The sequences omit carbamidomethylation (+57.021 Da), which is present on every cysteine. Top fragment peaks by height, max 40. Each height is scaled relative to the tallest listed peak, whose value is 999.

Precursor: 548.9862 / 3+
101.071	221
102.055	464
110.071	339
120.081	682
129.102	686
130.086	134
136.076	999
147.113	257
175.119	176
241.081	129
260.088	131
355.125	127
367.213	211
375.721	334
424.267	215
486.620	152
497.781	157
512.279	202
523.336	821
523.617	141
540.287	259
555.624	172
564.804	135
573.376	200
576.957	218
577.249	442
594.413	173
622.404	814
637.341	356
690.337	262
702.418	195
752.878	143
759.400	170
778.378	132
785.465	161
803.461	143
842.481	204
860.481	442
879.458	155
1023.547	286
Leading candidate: RGPLVVYGTEGAKAVK
How sure: firm, 99%
Formula: C74H125N21O21; Mass error: +0.5 ppm; Explained intensity: 55%; Backbone bonds with an ion: 8 of 15; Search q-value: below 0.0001
Labelled peaks: {"147.113": "y1+", "573.376": "y6+", "702.418": "y7+", "803.461": "y8+", "860.481": "y9+", "1023.547": "y10+", "512.279": "y10++", "424.267": "b4+", "523.336": "b5+", "622.404": "b6+", "785.465": "b7+", "842.481": "b8+", "129.102": "y1-H2O+", "130.086": "y1-NH3+", "594.413": "a6+", "102.055": "immonium E", "136.076": "immonium Y"}

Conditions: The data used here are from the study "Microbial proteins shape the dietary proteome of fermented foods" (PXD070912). Sample details: material: tempeh; extract: SDS lysate, S-Trap tryptic peptides. Enzymatic digestion was performed using trypsin. Acquisition: HCD on Orbitrap Exploris 480.